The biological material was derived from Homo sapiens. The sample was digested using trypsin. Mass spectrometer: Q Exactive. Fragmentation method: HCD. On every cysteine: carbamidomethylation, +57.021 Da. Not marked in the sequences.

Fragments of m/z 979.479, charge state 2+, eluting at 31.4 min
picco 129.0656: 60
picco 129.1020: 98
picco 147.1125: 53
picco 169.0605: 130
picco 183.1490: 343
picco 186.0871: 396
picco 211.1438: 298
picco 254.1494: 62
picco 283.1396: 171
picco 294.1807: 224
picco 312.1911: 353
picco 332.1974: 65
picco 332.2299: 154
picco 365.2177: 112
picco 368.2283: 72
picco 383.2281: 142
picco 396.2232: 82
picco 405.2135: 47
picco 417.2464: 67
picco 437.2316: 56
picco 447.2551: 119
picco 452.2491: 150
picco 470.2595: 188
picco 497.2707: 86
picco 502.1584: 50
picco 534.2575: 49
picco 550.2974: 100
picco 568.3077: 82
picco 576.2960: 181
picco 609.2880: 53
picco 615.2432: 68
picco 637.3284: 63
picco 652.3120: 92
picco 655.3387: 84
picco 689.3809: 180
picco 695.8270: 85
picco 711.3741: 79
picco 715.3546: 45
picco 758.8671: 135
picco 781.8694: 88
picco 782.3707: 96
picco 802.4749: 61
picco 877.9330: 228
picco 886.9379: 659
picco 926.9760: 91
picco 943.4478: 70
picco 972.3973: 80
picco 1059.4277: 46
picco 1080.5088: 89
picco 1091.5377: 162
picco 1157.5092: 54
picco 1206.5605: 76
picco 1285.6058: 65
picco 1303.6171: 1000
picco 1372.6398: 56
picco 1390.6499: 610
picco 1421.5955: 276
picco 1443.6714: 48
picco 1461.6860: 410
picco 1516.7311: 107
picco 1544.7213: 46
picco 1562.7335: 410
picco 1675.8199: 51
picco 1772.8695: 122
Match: GQPLTASPDCEIIEDGKK 0.99
PTMs: only the fixed ones
Formula: C82H136N22O31S
Theoretical neutral mass: 1956.9463 Da
Bond coverage: 13 of 17
From protein: Titin (TTN, Q8WZ42)
Stretches of unproven order: G1-Q2, C10-I12, G16-K17
Interpreted peaks: y1-H2O = 129.1020 | y1 = 147.1125 | b2-NH3 = 169.0605 | internal PL-CO = 183.1490 | b2 = 186.0871 | internal PL = 211.1438 | b3 = 283.1396 | internal PLT-H2O = 294.1807 | internal PLT = 312.1911 | y3 = 332.2299 | a4 = 368.2283 | internal PLTA = 383.2281 | b4 = 396.2232 | y4 = 447.2551 | internal PLTAS = 470.2595 | b5 = 497.2707 | internal PDCE = 502.1584 | b6-H2O = 550.2974 | b6 = 568.3077 | y5 = 576.2960 | internal PDCEI = 615.2432 | b7-H2O = 637.3284 | y11^2 = 652.3120 | b7 = 655.3387 | y6 = 689.3809 | y12^2 = 695.8270 | y14^2 = 781.8694 | y14^2 13C = 782.3707 | y16-H2O^2 = 877.9330 | y16^2 = 886.9379 | y9 = 1091.5377 | y10 = 1206.5605 | y11-H2O = 1285.6058 | y11 = 1303.6171 | y12-H2O = 1372.6398 | y12 = 1390.6499 | y13-H2O = 1443.6714 | y13 = 1461.6860 | y14-H2O = 1544.7213 | y14 = 1562.7335 | y15 = 1675.8199 | y16 = 1772.8695